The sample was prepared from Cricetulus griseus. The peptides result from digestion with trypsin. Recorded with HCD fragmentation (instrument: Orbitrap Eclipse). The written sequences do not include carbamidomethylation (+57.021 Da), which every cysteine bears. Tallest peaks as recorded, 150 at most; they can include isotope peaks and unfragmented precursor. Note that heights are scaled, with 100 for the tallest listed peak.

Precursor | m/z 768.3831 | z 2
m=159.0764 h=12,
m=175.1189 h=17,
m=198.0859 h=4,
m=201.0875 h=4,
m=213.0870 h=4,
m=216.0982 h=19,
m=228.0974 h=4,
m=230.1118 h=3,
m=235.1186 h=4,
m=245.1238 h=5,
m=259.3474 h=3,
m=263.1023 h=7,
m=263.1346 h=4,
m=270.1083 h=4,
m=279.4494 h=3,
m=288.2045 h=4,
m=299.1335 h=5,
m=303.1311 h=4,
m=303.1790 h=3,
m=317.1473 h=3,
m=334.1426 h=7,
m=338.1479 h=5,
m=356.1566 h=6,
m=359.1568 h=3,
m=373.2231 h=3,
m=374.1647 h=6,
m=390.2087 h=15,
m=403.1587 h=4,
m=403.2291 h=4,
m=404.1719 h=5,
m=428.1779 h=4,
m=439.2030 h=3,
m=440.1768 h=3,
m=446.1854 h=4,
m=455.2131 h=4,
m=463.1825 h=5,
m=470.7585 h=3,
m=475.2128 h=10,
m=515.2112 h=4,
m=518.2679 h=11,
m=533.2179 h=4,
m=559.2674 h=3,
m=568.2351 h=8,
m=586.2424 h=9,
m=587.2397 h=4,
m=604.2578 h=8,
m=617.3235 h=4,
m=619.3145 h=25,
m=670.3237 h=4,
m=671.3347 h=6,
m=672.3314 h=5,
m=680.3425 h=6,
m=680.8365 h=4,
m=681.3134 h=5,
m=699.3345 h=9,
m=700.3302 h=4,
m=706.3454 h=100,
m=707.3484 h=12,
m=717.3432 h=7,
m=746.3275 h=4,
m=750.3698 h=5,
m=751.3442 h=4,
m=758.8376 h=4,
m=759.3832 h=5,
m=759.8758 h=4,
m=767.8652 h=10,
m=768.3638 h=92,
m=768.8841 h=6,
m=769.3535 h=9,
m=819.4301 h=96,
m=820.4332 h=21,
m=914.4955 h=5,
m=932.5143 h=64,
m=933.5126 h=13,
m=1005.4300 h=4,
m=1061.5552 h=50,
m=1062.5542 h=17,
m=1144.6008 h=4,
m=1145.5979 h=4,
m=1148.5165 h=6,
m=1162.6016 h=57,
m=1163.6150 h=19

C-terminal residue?
It is arginine (R).

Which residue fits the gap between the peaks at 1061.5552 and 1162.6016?
That is a gap of 101.0464, so it matches threonine (T) (residue mass 101.0477).

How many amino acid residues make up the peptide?
Number of residues: 14.

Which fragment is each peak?
175.1189 y1, 303.1790 y2, 390.2087 y3, 518.2679 y4, 619.3145 y5, 706.3454 y6, 819.4301 y7, 932.5143 y8, 1061.5552 y9, 1162.6016 y10, 159.0764 b2, 374.1647 b4, 475.2128 b5, 604.2578 b6, 717.3432 b7, 914.4955 y8-18, 1144.6008 y10-18, 680.3425 y12-18^2, 228.0974 b3-18, 356.1566 b4-18, 586.2424 b6-18, 699.3345 b7-18, 759.3832 precursor-18^2, 759.8758 precursor-17^2, 198.0859 int(SQ-18), 216.0982 int(SQ), 230.1118 int(QT), 299.1335 int(SQT-18), 303.1311 int(SSQ), 317.1473 int(SQT), 359.1568 int(QTE), 446.1854 int(SQTE), 707.3484 y6 isotope, 820.4332 y7 isotope, 933.5126 y8 isotope, 1062.5542 y9 isotope, 1145.5979 y10-18 isotope, 1163.6150 y10 isotope

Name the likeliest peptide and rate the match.
ASSQTEILSTQSQR - 99%

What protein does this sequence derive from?
Golgin subfamily B member 1-like isoform 2 (H671_4g12846, A0A061I3D6), residues 3720 to 3733; it is shared, with other genes numbering 4.

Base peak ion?
m/z 706.3454 is due to y6, that is, the last 6 residues (STQSQR), charge 1+.